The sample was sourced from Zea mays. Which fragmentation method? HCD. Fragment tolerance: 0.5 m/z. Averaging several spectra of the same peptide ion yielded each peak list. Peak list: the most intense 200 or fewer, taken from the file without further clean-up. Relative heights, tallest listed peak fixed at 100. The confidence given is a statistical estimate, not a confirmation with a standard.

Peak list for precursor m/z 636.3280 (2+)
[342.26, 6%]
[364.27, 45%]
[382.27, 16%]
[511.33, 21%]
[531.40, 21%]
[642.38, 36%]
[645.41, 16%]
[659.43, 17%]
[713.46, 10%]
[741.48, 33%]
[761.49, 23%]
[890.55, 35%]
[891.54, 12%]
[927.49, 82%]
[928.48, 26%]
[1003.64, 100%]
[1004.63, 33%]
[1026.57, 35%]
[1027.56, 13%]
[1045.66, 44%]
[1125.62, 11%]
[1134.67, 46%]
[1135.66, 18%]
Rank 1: HMLEMVADVVK
Posterior probability: 99%
Mods: none
Monoisotopic mass: 1270.6414 Da
Matched intensity: 88%
Bond coverage: 9 of 10
Order not fixed by the main ion series: A7-D8
Peak labels: 1003.64: y9 | 927.49: b8 | 1134.67: y10 | 364.27: b3-18 | 642.38: b5 | 1026.57: b9 | 890.55: y8 | 741.48: b6 | 1004.63: y9 isotope | 928.48: b8 isotope | 761.49: y7 | 511.33: b4 | 531.40: y5 | 1135.66: y10 isotope | 382.27: b3 | 1027.56: b9 isotope | 891.54: y8 isotope | 1125.62: b10 | 713.46: a6